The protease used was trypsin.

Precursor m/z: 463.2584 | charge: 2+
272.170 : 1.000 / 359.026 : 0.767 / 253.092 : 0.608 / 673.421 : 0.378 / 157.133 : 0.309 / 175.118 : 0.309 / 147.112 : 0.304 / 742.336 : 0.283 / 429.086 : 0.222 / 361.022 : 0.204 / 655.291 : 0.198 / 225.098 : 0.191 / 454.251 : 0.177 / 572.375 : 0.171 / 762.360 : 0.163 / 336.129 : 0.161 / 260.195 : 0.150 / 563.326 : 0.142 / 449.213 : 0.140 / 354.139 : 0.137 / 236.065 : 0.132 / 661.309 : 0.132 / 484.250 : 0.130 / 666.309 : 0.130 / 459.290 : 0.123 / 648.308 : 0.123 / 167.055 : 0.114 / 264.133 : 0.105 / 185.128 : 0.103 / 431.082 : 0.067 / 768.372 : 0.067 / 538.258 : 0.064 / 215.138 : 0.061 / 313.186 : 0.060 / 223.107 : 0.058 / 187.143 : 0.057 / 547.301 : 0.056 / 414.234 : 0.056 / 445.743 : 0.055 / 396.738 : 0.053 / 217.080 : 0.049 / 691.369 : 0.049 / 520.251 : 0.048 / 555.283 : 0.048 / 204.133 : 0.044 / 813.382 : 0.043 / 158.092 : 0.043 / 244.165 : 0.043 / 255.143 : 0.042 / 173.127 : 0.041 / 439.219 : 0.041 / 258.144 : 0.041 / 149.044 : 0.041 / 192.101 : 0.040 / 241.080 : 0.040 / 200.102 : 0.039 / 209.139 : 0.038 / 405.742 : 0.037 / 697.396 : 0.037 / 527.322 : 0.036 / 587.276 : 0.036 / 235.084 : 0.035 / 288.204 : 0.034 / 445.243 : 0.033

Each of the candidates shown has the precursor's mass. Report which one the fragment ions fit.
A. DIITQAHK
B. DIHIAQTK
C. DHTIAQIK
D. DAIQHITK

C: DHTIAQIK. Ion types: b and y; matched: 3 for A, 3 for B, 10 for C and 2 for D.

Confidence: very strong
Peak labels:
147.112 → y1
225.098 → a2
235.084 → b2-H2O
253.092 → b2
260.195 → y2
313.186 → int. IAQ
336.129 → b3-H2O
354.139 → b3
396.738 → y7-H2O^2+
405.742 → y7^2+
414.234 → int. TIAQ
449.213 → b4-H2O
454.251 → p-H2O^2+
459.290 → y4
520.251 → b5-H2O
538.258 → b5
572.375 → y5
648.308 → b6-H2O
666.309 → b6
673.421 → y6